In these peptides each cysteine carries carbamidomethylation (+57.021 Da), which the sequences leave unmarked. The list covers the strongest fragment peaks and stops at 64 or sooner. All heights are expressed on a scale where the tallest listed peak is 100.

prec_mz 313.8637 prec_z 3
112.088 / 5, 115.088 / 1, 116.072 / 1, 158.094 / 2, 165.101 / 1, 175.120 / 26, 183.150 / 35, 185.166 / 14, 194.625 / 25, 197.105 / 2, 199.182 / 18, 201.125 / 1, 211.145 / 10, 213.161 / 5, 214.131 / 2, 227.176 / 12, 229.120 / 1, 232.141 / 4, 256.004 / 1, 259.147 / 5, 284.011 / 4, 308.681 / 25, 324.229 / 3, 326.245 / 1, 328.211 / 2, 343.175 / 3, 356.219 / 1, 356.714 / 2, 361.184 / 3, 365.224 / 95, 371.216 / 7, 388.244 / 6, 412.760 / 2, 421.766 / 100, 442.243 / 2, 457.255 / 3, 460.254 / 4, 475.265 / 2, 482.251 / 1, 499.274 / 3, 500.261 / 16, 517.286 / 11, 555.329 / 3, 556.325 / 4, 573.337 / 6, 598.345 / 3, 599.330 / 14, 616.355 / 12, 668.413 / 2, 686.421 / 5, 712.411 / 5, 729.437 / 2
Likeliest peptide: PLLVEGRR [high]
Molecular formula: C41H74N14O11; Precursor mass error: +3.3 ppm; Backbone bonds with an ion: 6 of 7; Protein's organism: Homo sapiens; Residues the ladder does not order: G6-R7
Explained peaks: 421.766 y7^2+, 365.224 y6^2+, 183.150 a2, 175.120 y1, 308.681 y5^2+, 194.625 y3^2+, 199.182 int(LL-28), 500.261 y4-17, 599.330 y5-17, 185.166 int(LV-28), 616.355 y5, 227.176 int(LL), 517.286 y4, 211.145 b2, 371.216 y3-17, 388.244 y3, 259.147 y4^2+, 213.161 int(LV), 712.411 y6-17, 112.088 imm R-17, 499.274 y4-18, 324.229 b3, 598.345 y5-18, 343.175 int(EGR), 442.243 int(VEGR), 729.437 y6, 158.094 y1-17, 412.760 y7-18^2+, 356.714 y6-17^2+, 214.131 int(GR), 356.219 y6-18^2+, 229.120 int(VE), 201.125 int(VE-28), 326.245 int(LLV)

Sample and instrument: Species: Homo sapiens. The protease here was trypsin. Fragmentation technique: HCD.